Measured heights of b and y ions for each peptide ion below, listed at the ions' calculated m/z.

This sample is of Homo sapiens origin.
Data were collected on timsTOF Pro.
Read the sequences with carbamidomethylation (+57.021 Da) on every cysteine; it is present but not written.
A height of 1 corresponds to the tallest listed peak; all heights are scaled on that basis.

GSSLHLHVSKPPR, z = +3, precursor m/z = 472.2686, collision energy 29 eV
Mz 369.224 | int 0.416 | label y3
Mz 482.236 | int 0.498 | label b5
Mz 497.319 | int 0.262 | label y4
Mz 535.815 | int 0.949 | label y9++
Mz 584.352 | int 0.554 | label y5
Mz 592.357 | int 0.416 | label y10++
Mz 595.320 | int 0.197 | label b6
Mz 635.873 | int 0.506 | label y11++
Mz 683.420 | int 1.000 | label y6
Mz 732.379 | int 0.275 | label b7
Mz 820.479 | int 0.266 | label y7
Mz 831.447 | int 0.339 | label b8
Mz 933.563 | int 0.382 | label y8

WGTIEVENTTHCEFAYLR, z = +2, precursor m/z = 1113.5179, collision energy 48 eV
Mz 458.240 | int 0.855 | label b4
Mz 587.282 | int 1.000 | label b5
Mz 669.372 | int 0.580 | label y5
Mz 686.351 | int 0.496 | label b6
Mz 815.393 | int 0.779 | label b7
Mz 929.436 | int 0.450 | label b8
Mz 958.445 | int 0.542 | label y7
Mz 1095.504 | int 0.542 | label y8
Mz 1131.532 | int 0.672 | label b10
Mz 1196.552 | int 0.435 | label y9
Mz 1268.591 | int 0.473 | label b11
Mz 1297.599 | int 0.305 | label y10
Mz 1411.642 | int 0.962 | label y11

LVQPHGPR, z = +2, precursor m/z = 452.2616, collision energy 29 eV
Mz 272.172 | int 0.580 | label y2
Mz 329.193 | int 0.609 | label y3
Mz 466.252 | int 0.416 | label y4
Mz 563.305 | int 1.000 | label y5
Mz 691.363 | int 0.048 | label y6
Mz 790.432 | int 0.401 | label y7

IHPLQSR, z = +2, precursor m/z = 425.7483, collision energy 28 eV
Mz 251.150 | int 0.493 | label b2
Mz 390.210 | int 0.420 | label y3
Mz 503.294 | int 0.587 | label y4
Mz 589.346 | int 0.623 | label b5
Mz 600.346 | int 1.000 | label y5
Mz 737.405 | int 0.558 | label y6

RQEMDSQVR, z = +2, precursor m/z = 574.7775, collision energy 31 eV
Mz 489.278 | int 0.868 | label y4
Mz 545.250 | int 0.942 | label b4
Mz 604.305 | int 1.000 | label y5
Mz 660.277 | int 0.934 | label b5
Mz 735.345 | int 0.777 | label y6
Mz 747.309 | int 0.611 | label b6
Mz 974.436 | int 0.455 | label b8
Mz 992.447 | int 0.430 | label y8